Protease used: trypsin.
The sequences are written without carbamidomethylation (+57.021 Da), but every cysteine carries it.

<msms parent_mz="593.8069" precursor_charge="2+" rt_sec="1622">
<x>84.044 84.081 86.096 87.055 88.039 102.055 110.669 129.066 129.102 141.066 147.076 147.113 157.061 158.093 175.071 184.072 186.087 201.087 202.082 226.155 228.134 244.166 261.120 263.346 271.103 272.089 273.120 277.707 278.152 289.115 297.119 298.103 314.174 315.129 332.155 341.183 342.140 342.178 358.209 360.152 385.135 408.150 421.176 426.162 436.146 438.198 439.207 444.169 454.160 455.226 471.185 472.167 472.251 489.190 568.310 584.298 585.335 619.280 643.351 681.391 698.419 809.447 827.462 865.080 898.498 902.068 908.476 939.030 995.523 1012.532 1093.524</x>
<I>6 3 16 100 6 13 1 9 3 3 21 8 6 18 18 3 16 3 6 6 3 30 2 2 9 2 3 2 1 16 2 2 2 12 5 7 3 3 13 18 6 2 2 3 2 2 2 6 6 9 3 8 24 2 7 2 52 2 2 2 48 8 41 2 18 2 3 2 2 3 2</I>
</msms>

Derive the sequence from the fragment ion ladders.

The uncharged mass of the precursor at m/z 593.8069 (2+) is 1185.599 Da.

Start at 19.018 (water plus a proton) and follow the y series from the C-terminus:
y1 147.113: +128.095 = K
y2 244.166: +97.053 = P
y3 358.209: +114.043 = N
y4 472.251: +114.042 = N
y5 585.335: +113.084 = L/I
y6 698.419: +113.084 = L/I
y7 827.462: +129.043 = E
y8 898.498: +71.036 = A
Subtracting the last y ion from MH+: 288.11 = a gap (could be C(+57.02) + K, or C(+57.02) + Q, in either order)

b series, read from the N-terminus, beginning at a proton (1.007):
b2 175.071: +174.064 = possibly S + S
b3 289.115: +114.044 = N
b4 360.152: +71.037 = A
b5 489.190: +129.038 = E

Putting the steps together: <gap 174.064>NAELLNNPK. This is not a full sequence. Any L could be I.

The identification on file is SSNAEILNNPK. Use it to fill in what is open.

SS accounts for the 174.064 gap (calc. 174.064).
Peptide mass: 1185.599 Da (calculated).

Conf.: 99%
Interpreted peaks:
m/z 147.113: y1 +K
m/z 244.166: y2 +P
m/z 358.209: y3 +N
m/z 472.251: y4 +N
m/z 585.335: y5 +L
m/z 698.419: y6 +I
m/z 827.462: y7 +E
m/z 898.498: y8 +A
m/z 175.071: b2 +SS
m/z 289.115: b3 +N
m/z 360.152: b4 +A
m/z 489.190: b5 +E
m/z 129.102: y1-H2O
m/z 226.155: y2-H2O
m/z 341.183: y3-NH3
m/z 455.226: y4-NH3
m/z 568.310: y5-NH3
m/z 681.391: y6-NH3
m/z 809.447: y7-H2O
m/z 995.523: y9-NH3
m/z 157.061: b2-H2O
m/z 271.103: b3-H2O
m/z 272.089: b3-NH3
m/z 342.140: b4-H2O
m/z 471.185: b5-H2O
m/z 472.167: b5-NH3
m/z 147.076: a2
m/z 261.120: a3
m/z 332.155: a4
m/z 158.093: internal NA-CO
m/z 184.072: internal SN-H2O
m/z 186.087: internal NA
m/z 201.087: internal AE
m/z 202.082: internal SN
m/z 228.134: internal LN
m/z 273.120: internal SNA
m/z 297.119: internal NAE-H2O
m/z 315.129: internal NAE
m/z 342.178: internal LNN
m/z 84.044: imm(E-H2O)
m/z 84.081: imm(K-NH3)
m/z 86.096: imm(L/I)
m/z 87.055: imm(N)
m/z 102.055: imm(E)